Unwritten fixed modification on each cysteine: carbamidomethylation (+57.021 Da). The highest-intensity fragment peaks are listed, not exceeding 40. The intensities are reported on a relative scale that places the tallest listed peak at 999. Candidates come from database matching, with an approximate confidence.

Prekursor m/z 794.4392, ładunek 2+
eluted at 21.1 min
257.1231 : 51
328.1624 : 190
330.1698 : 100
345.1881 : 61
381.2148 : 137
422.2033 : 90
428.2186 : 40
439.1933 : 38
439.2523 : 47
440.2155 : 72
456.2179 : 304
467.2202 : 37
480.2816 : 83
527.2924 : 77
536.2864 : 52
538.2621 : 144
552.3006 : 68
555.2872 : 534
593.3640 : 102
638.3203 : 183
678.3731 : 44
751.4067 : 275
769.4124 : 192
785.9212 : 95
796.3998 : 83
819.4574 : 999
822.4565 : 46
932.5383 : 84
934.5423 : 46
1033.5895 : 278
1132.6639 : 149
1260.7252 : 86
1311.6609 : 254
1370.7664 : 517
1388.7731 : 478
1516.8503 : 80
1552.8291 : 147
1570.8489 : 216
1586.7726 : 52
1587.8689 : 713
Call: AQQQVTIPELVSFK
How sure: 99%
Modified residues: none
Elemental formula: C72H118N18O22
Theoretical neutral mass: 1586.8668 Da
Mass error: -1.9 ppm
Explained intensity: 81%
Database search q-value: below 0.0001
Protein match: Restriction of telomere capping protein 5 (RTC5, Q12108)
Organism: Saccharomyces cerevisiae
Neutral mass: 1586.864 Da
Identified fragments: 819.4574 (y7); 1587.8689 (precursor); 555.2872 (b5); 1370.7664 (y12-H2O); 1388.7731 (y12); 456.2179 (b4); 1033.5895 (y9); 751.4067 (b7-H2O); 769.4124 (b7); 328.1624 (b3); 638.3203 (b6-H2O); 1132.6639 (y10); 538.2621 (b5-NH3); 381.2148 (y3); 593.3640 (y5); 785.9212 (precursor-NH3(2+)); 1260.7252 (y11); 932.5383 (y8); 480.2816 (y4); 1516.8503 (y13); 527.2924 (a5); 257.1231 (int(QQ)); 439.2523 (int(PELV)); 439.1933 (b4-NH3)

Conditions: The sample was taken from Saccharomyces cerevisiae. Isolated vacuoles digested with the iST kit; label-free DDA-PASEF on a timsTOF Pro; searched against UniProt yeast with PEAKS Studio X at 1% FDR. The sample: strain: BY4741; material: isolated vacuoles; genotype: vps35 deletion; time: stationary phase. The protease here was trypsin. Note that the instrument was timsTOF Pro.